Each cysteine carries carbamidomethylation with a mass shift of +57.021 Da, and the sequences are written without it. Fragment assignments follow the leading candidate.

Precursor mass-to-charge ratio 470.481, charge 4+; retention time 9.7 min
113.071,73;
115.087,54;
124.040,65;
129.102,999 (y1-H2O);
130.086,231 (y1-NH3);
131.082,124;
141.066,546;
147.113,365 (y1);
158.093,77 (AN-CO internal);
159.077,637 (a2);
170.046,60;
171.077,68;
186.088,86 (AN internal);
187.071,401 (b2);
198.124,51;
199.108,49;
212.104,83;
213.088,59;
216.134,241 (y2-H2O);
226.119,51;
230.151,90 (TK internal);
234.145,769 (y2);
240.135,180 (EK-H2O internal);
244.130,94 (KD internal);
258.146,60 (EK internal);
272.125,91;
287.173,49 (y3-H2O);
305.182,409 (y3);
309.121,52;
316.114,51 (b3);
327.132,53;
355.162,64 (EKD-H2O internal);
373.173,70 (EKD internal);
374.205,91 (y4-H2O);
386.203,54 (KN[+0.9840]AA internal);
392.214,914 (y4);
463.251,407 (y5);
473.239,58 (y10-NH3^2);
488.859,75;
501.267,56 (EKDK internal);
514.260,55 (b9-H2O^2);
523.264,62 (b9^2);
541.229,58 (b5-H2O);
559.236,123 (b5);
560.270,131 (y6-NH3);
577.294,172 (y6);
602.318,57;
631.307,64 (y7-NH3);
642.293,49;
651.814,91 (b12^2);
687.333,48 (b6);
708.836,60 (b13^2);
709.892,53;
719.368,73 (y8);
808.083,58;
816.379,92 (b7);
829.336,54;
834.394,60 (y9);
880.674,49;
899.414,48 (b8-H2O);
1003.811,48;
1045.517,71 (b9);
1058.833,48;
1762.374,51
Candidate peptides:
1. GEEKDKETKN[+0.9840]AANASASK [0.99]
PTMs: deamidation on N10; Elemental formula: C75H127N23O33; Explained intensity: 79%; Backbone bonds with an ion: 13 of 17; Precursor neutral mass: 1877.895 Da; Order not shown by the fragments: G1-E2, K4-D5, T8-K9

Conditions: This one is from Homo sapiens. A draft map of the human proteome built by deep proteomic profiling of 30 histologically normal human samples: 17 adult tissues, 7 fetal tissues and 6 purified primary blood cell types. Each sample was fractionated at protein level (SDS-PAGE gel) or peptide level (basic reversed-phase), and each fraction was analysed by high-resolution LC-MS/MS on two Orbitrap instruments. Experimental condition: clinical group: histologically normal; time: adult; material: frontal cortex; extract: SDS-PAGE gel protein fractionation; method: gel fractionation, LTQ Orbitrap Elite; fraction: 19. Protein cleavage by trypsin. Ion dissociation was performed by HCD.